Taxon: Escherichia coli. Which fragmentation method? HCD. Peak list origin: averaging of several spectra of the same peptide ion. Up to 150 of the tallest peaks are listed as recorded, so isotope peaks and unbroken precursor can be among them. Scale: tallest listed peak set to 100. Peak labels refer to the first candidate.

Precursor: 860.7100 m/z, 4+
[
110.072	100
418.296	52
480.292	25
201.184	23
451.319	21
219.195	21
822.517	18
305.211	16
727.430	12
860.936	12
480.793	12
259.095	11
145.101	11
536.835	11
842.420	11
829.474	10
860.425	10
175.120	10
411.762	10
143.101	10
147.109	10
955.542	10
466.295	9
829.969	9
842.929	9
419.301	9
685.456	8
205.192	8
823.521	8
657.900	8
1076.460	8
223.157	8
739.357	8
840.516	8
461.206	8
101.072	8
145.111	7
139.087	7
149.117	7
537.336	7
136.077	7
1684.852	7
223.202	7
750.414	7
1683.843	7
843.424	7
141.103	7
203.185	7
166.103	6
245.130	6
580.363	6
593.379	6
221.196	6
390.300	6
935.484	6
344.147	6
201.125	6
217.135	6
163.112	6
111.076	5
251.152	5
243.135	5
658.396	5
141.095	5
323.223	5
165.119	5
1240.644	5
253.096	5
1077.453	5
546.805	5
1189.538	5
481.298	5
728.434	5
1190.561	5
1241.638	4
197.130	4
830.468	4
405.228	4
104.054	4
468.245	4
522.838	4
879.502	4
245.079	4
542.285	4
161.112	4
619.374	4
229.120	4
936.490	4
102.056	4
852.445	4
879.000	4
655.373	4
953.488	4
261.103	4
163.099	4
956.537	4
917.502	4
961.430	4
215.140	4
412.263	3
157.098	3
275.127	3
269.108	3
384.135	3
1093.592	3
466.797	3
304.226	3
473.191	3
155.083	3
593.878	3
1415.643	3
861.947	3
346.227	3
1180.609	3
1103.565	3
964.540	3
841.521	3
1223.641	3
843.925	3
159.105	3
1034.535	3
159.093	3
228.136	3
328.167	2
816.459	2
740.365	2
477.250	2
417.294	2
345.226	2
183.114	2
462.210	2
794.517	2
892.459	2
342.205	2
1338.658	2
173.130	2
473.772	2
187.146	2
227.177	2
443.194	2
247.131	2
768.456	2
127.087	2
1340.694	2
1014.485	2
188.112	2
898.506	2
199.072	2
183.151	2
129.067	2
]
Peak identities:
| m/z | ion |
|---|---|
| 451.319 | y1 |
| 580.363 | y2 |
| 727.430 | y3 |
| 840.516 | y4 |
| 955.542 | y5 |
| 546.805 | y6++ |
| 1223.641 | y7 |
| 1338.658 | y8 |
| 1683.843 | y11 |
| 842.420 | y11++ |
| 418.296 | b1 |
| 685.456 | b4 |
| 822.517 | b5 |
| 411.762 | b5++ |
| 480.292 | b6++ |
| 536.835 | b7++ |
| 593.379 | b8++ |
| 657.900 | b9++ |
| 829.474 | b12++ |
| 879.000 | b13++ |
| 390.300 | a1 |
| 794.517 | a5 |
| 127.087 | internal PG-CO |
| 155.083 | internal PG |
| 197.130 | internal VP |
| 201.125 | internal EV-CO |
| 215.140 | internal LE-CO |
| 217.135 | internal PF-CO |
| 223.157 | internal IH-CO |
| 227.177 | internal IL |
| 229.120 | internal EV |
| 243.135 | internal LE |
| 245.079 | internal ED |
| 245.130 | internal PF |
| 247.131 | internal HH-CO |
| 251.152 | internal IH |
| 253.096 | internal HD |
| 269.108 | internal MH |
| 275.127 | internal HH |
| 342.205 | internal LEV |
| 344.147 | internal VED |
| 384.135 | internal DMH |
| 405.228 | internal PGIH |
| 461.206 | internal PFTD |
| 473.191 | internal EVED |
| 542.285 | internal PGIHH |
| 655.373 | internal PGIHHI |
| 102.056 | Imm-E |
| 104.054 | Imm-M |
| 110.072 | Imm-H |
| 305.211 | tag ion |
| 111.076 | Imm-H isotope |
| 412.263 | b5++ isotope |
| 419.301 | b1 isotope |
| 462.210 | internal PFTD isotope |
| 480.793 | b6++ isotope |
| 481.298 | b6++ 2nd isotope |
| 537.336 | b7++ isotope |
| 593.878 | b8++ isotope |
| 658.396 | b9++ isotope |
| 728.434 | y3 isotope |
| 823.521 | b5 isotope |
| 829.969 | b12++ isotope |
| 830.468 | b12++ 2nd isotope |
| 841.521 | y4 isotope |
| 842.929 | y11++ isotope |
| 843.424 | y11++ 2nd isotope |
| 843.925 | y11++ 3rd isotope |
| 879.502 | b13++ isotope |
| 956.537 | y5 isotope |
| 1684.852 | y11 isotope |
Leading candidate: [+304.2054]-IPGIHHILEVEDVPFTDMHDIFEK[+304.2054] (almost certain, 99%)
Formula: C144[13C]14H243N37[15N]2O44S | Bonds covered: 17 of 23 | Protein: tRNA sulfurtransferase (thiI, P77718) | Organism: Escherichia coli | Order not fixed by the main ion series: P2-I4, V10-D12, P14-T16